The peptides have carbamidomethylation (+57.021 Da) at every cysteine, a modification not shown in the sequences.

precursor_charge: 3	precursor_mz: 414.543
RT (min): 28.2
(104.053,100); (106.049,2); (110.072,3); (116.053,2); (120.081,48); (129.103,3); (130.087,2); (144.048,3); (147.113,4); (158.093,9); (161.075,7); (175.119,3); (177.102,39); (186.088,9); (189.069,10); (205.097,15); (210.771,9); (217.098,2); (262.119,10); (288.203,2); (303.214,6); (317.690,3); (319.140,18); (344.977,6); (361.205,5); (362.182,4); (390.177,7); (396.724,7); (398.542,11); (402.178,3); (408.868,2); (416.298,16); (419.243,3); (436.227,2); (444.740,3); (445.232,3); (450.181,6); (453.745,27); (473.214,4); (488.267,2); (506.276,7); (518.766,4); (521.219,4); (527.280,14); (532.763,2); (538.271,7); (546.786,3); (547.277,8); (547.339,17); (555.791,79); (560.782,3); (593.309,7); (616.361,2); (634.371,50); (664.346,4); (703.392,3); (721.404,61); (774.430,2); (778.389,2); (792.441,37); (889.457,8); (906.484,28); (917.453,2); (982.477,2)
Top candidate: MGFNASSMLRK 99%
Theoretical neutral mass: 1240.6056 Da
Fragment annotation:
(104.053,100) Imm-M; (106.049,2) unknown; (110.072,3) unknown; (116.053,2) unknown; (120.081,48) Imm-F; (129.103,3) y1-H2O; (130.087,2) y1-NH3; (144.048,3) unknown; (147.113,4) y1; (158.093,9) NA-CO internal; (161.075,7) a2; (175.119,3) unknown; (177.102,39) GF-CO internal; (186.088,9) NA internal; (189.069,10) b2; (205.097,15) GF internal; (210.771,9) unknown; (217.098,2) unknown; (262.119,10) FN internal; (288.203,2) unknown; (303.214,6) y2; (317.690,3) y5²⁺; (319.140,18) GFN internal; (344.977,6) unknown; (361.205,5) y6²⁺; (362.182,4) unknown; (390.177,7) GFNA internal; (396.724,7) y7²⁺; (398.542,11) unknown; (402.178,3) unknown; (408.868,2) prec-NH3³⁺; (416.298,16) y3; (419.243,3) unknown; (436.227,2) unknown; (444.740,3) y8-H2O²⁺; (445.232,3) y8-NH3²⁺; (450.181,6) b4; (453.745,27) y8²⁺; (473.214,4) unknown; (488.267,2) SMLR internal; (506.276,7) unknown; (518.766,4) y9-NH3²⁺; (521.219,4) b5; (527.280,14) y9²⁺; (532.763,2) unknown; (538.271,7) unknown; (546.786,3) y10-H2O²⁺; (547.277,8) y10-NH3²⁺; (547.339,17) y4; (555.791,79) y10²⁺; (560.782,3) unknown; (593.309,7) unknown; (616.361,2) y5-H2O; (634.371,50) y5; (664.346,4) unknown; (703.392,3) y6-H2O; (721.404,61) y6; (774.430,2) y7-H2O; (778.389,2) unknown; (792.441,37) y7; (889.457,8) y8-NH3; (906.484,28) y8; (917.453,2) unknown; (982.477,2) unknown

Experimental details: The sample comes from Homo sapiens. Sample conditions: strain: U2OS; material: cells; method: Q Exactive HF; fraction: F6. Cleavage enzyme: trypsin. Note that fragmentation was by HCD.